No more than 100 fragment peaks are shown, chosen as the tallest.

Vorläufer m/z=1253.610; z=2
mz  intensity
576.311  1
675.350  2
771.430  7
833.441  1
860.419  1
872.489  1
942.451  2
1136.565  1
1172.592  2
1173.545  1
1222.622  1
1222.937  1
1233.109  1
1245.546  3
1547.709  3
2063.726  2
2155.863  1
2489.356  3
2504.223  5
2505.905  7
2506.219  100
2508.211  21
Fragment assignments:
* 2506.219 = parent
* 771.430 = y7
* 1547.709 = y14
* 675.350 = b6
* 1172.592 = b11
* 942.451 = b9-NH3
* 872.489 = y8
* 1136.565 = y21 2+
* 860.419 = b8
Likeliest peptide: FSNQVVGQVNVEM(ox)DATPGIDLTR
Probability: 0.90
Formula: C106H172N30O38S
Theoretical neutral mass: 2505.2170 Da
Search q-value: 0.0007
Source protein: Keratin, type I cytoskeletal 13 (KRT13, P13646)
Organism: Homo sapiens
Order not fixed by the main ion series: F1-S2, N3-V6, G7-Q8, N10-V11, E12-A15, P17-R23

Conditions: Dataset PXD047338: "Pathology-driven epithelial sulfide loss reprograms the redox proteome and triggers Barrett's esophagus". Species of origin: Homo sapiens. Cleaved with trypsin. The measurements were made on timsTOF Pro 2.